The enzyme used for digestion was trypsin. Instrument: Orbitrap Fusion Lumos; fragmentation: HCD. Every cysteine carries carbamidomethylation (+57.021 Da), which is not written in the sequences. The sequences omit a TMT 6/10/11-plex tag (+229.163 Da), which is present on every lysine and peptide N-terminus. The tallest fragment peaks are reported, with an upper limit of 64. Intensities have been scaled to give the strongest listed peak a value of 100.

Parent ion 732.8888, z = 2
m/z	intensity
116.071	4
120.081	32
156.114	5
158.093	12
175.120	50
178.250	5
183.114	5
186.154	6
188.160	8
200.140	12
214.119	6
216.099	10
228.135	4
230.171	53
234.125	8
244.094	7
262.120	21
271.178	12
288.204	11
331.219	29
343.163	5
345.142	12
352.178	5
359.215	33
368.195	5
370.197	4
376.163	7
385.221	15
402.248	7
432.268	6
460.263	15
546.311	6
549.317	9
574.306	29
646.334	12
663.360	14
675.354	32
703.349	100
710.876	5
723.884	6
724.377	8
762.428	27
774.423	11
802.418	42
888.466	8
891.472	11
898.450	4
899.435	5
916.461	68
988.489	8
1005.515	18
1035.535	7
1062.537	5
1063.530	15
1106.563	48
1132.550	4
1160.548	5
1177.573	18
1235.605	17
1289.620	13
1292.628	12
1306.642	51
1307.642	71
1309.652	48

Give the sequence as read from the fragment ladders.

Precursor: m/z 732.8888; charge: 2+; neutral mass: 1463.763 Da.

Take water plus a proton (19.018) as the start and read the y series from the C-terminus:
y1 175.120: +156.102 = R
y2 288.204: +113.084 = L/I
y3 402.248: +114.044 = N
y4 549.317: +147.069 = F
y5 663.360: +114.043 = N
y6 762.428: +99.068 = V
y7 891.472: +129.044 = E
y8 1005.515: +114.043 = N
y9 1106.563: +101.048 = T
Remainder from the last y ion to MH+: 358.21 = E with the terminal +229.16

We read the b series from the N-terminus, starting from a proton (1.007):
b1 359.215: +358.208 = E with the terminal +229.16
b2 460.263: +101.048 = T
b3 574.306: +114.043 = N
b4 703.349: +129.043 = E
b5 802.418: +99.069 = V
b6 916.461: +114.043 = N
b7 1063.530: +147.069 = F
b8 1177.573: +114.043 = N
End of the b ladder to MH+ - H2O: 269.19 = a gap (could be L/I + R, in either order)

So the match is ETNEVNFNIR, and its mass works out to 1463.757 Da. The steps do not tell L from I, so the letters chosen there are not shown by the ladders.

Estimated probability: 99%
Annotated peaks: 120.081 = imm F | 158.093 = y1-NH3+ | 175.120 = y1+ | 200.140 = NI-CO internal | 214.119 = VN internal | 216.099 = TN internal | 228.135 = NI internal | 230.171 = tag ion | 234.125 = NF-CO internal | 244.094 = NE internal | 262.120 = NF internal | 271.178 = y2-NH3+ | 288.204 = y2+ | 331.219 = a1+ | 343.163 = NEV internal | 345.142 = TNE internal | 359.215 = b1+ | 376.163 = NFN internal | 385.221 = y3-NH3+ | 402.248 = y3+ | 432.268 = a2+ | 460.263 = b2+ | 546.311 = a3+ | 549.317 = y4+ | 574.306 = b3+ | 646.334 = y5-NH3+ | 663.360 = y5+ | 675.354 = a4+ | 703.349 = b4+ | 723.884 = prec-H2O++ | 724.377 = prec-NH3++ | 762.428 = y6+ | 774.423 = a5+ | 802.418 = b5+ | 888.466 = a6+ | 891.472 = y7+ | 898.450 = b6-H2O+ | 899.435 = b6-NH3+ | 916.461 = b6+ | 988.489 = y8-NH3+ | 1005.515 = y8+ | 1035.535 = a7+ | 1063.530 = b7+ | 1106.563 = y9+ | 1160.548 = b8-NH3+ | 1177.573 = b8+